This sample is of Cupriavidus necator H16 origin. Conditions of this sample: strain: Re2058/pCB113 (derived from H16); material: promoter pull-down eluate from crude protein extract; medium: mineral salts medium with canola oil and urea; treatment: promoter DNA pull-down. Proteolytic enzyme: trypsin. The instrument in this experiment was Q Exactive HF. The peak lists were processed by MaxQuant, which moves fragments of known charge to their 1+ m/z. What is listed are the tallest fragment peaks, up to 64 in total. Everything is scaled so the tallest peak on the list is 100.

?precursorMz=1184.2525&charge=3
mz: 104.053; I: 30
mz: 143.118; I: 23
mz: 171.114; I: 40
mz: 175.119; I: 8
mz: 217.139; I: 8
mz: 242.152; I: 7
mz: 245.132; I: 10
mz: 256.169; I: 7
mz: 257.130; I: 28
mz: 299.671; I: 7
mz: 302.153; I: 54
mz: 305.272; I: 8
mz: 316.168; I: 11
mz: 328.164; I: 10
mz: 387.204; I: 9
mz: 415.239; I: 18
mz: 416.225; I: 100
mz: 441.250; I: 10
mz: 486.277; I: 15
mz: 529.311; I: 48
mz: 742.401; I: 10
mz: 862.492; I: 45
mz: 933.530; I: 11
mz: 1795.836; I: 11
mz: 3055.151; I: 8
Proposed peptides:
* AVMLAANAIM(+15.99)AGDAEIVVAGGQENM(+15.99)SAAPHVLPGSR	0.90
Modified residues: oxidation on M10 and oxidation on M25 | Formula: C149H248N44O50S3 | Calculated mass: 3549.7378 Da | Backbone bonds with an ion: 10 of 35 | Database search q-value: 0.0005 | Protein: Acetyl-CoA acetyltransferase (phaA, P14611) | Residues: 94-129 | Precursor neutral mass: 3549.736 Da | Residues whose order the peaks leave open: A1-V2, A6-A8, I9-A27, P29-V31, P33-S35
Fragment matches: y(4) at 416.225, b(3) at 302.153, y(5) at 529.311, y(8) at 862.492, b(2) at 171.114, Imm-M at 104.053, a(2) at 143.118, b(4) at 415.239, b(5) at 486.277, y(9) at 933.530, int. MLA at 316.168, b(8) at 742.401, int. AANA at 328.164, int. ML at 245.132, y(1) at 175.119, int. ML-CO at 217.139, int. LAA at 256.169